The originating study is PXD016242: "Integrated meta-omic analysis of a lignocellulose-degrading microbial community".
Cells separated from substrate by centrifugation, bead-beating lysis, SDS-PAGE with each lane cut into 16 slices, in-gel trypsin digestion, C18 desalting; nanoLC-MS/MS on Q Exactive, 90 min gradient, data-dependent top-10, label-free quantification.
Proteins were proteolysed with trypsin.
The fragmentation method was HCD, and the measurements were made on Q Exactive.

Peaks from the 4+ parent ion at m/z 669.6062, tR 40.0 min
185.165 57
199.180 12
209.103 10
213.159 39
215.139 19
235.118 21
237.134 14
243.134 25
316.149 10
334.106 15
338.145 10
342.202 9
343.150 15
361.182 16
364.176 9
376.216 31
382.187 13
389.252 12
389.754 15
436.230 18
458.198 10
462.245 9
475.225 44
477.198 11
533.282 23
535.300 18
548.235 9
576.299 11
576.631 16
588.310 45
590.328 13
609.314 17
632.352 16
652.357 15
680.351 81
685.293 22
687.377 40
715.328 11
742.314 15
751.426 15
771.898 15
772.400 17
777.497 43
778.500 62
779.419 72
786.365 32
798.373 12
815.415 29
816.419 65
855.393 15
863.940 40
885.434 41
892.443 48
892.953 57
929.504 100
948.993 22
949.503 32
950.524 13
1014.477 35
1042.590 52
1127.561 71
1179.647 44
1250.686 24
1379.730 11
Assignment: unassigned